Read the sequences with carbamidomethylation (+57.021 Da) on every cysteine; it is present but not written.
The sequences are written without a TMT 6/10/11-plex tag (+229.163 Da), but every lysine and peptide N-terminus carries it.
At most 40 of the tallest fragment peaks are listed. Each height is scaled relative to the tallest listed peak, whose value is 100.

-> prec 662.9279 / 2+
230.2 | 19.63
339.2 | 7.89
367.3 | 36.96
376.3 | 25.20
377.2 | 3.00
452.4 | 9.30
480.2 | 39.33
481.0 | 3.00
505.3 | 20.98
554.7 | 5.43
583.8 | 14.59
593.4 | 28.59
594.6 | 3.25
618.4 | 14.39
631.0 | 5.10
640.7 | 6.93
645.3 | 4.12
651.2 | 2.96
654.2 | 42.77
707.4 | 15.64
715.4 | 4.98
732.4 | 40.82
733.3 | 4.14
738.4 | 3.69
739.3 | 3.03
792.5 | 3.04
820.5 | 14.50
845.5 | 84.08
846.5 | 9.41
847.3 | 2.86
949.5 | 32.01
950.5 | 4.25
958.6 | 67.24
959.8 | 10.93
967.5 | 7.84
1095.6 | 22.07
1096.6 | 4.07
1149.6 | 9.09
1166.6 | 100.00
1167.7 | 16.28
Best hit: HIINLEK [firm, 99%]
Modifications: only the fixed ones
Molecular formula: C55[13C]8H107N13[15N]2O15
Monoisotopic mass: 1323.8280 Da
Mass error: +10.0 ppm
Bonds covered: 6 of 6
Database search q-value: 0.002
Taxon: Escherichia coli
Precursor neutral mass: 1323.841 Da
What each peak is: {"376.3": "y1", "505.3": "y2", "618.4": "y3", "732.4": "y4", "845.5": "y5", "958.6": "y6", "367.3": "b1", "480.2": "b2", "593.4": "b3", "707.4": "b4", "820.5": "b5", "949.5": "b6", "715.4": "y4-NH3", "339.2": "a1", "452.4": "a2", "792.5": "a5", "654.2": "prec-H2O²⁺", "377.2": "y1+i", "733.3": "y4+i", "846.5": "y5+i", "950.5": "b6+i", "959.8": "y6+i"}

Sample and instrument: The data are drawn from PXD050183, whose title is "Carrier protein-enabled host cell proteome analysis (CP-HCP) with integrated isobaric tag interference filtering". The sample analysed here came from Escherichia coli. The study tests how a high-abundance recombinant protein (BSA) interferes with quantification of E. coli host cell proteins in TMT-multiplexed carrier-proteome experiments. It compares MS2 and MS3 (SPS with real-time search) acquisition methods and introduces an interference detection channel to flag co-isolation and co-fragmentation. Sample details: strain: DH5-alpha; material: cell lysate digest; medium: LB broth. The protease here was trypsin. Instrument used: Orbitrap Fusion. Fragmentation used: CID. Expect fragment mass errors of up to 0.5 m/z.